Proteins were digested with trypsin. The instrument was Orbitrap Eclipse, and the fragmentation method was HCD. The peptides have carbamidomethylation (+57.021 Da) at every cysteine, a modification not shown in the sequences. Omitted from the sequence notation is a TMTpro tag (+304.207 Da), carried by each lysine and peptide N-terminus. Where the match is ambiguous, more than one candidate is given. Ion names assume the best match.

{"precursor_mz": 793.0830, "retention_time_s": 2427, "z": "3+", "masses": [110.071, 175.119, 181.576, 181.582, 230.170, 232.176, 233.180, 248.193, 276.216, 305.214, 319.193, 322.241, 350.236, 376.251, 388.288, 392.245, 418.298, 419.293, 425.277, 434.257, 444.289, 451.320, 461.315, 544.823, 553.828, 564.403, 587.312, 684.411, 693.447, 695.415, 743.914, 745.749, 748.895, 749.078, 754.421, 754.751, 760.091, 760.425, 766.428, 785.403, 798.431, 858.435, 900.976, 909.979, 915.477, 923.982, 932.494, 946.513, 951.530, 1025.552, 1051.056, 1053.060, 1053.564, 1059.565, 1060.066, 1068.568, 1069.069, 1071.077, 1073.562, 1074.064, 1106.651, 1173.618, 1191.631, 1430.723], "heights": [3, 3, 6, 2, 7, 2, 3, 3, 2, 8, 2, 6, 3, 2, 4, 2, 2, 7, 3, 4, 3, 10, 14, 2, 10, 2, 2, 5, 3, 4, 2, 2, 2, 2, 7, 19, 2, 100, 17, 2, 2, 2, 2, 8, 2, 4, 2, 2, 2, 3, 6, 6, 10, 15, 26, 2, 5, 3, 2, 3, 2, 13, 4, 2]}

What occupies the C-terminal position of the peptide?
It is lysine (K).

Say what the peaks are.
451.320: y1 | 564.403: y2 | 693.447: y3 | 425.277: y4(2+) | 1106.651: y6 | 553.828: y6(2+) | 748.895: y10(2+) | 798.431: y11(2+) | 461.315: b1 | 544.823: y6-18(2+) | 909.979: y14-98(2+) | 684.411: b4-98 | 392.245: b5-98(2+) | 1173.618: b9-98 | 587.312: b9-98(2+) | 1430.723: b11-98 | 858.435: b13-98(2+) | 760.425: parent-98(3+) | 305.214: intact tag

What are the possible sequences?
1. RPGS[Phospho]VSSTDQERELK, probability 0.98